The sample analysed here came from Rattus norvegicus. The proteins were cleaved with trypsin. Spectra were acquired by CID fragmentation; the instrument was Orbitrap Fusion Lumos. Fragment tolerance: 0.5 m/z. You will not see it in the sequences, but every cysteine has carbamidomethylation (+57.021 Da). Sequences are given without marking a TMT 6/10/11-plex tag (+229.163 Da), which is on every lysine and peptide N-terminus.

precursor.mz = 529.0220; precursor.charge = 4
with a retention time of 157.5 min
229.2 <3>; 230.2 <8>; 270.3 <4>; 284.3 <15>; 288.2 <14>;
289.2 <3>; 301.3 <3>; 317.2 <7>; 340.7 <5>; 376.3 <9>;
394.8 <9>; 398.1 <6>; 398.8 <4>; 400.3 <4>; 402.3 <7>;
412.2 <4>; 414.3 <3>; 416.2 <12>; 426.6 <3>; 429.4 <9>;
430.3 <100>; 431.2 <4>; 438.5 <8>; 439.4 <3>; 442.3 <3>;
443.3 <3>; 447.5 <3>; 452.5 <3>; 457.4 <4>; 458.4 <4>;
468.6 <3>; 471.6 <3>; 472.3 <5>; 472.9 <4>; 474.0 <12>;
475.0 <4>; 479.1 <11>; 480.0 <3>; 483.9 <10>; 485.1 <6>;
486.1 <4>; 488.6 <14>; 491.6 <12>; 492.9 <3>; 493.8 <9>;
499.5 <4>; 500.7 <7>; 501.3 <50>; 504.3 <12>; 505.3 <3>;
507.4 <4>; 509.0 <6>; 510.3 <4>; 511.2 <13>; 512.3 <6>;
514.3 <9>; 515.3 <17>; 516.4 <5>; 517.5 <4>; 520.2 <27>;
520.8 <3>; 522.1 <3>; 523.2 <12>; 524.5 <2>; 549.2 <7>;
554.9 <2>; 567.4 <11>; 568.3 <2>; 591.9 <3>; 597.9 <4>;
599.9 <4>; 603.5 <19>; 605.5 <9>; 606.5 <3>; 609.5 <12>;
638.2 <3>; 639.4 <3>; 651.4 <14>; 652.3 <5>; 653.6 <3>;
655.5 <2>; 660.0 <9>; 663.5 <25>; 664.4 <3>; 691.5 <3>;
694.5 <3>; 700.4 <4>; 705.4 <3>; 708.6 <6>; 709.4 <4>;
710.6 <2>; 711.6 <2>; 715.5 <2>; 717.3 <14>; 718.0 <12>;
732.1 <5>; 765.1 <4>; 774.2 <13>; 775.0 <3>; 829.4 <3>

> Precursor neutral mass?
It comes to 2112.059 Da, via (m/z − 1.00728) × 4.

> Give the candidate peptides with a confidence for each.
SLHLDGNMLDHFSELR
Estimated confidence: near certain, 99%

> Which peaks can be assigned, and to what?
  284.3 b3²⁺
  288.2 y2
  317.2 b1
  394.8 y6²⁺
  402.3 a2
  430.3 b2
  431.2 b2 iso1
  483.9 b7²⁺
  488.6 b11³⁺
  504.3 y4
  505.3 y4 iso1
  567.4 b3
  568.3 b3 iso1
  651.4 y5
  652.3 y5 iso1
  660.0 y11²⁺
  663.5 b10²⁺
  717.3 y12²⁺
  774.2 y13²⁺

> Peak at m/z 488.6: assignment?
Ion b11³⁺ is the peak at m/z 488.6: the first 11 residues (SLHLDGNMLDH), charge 3+.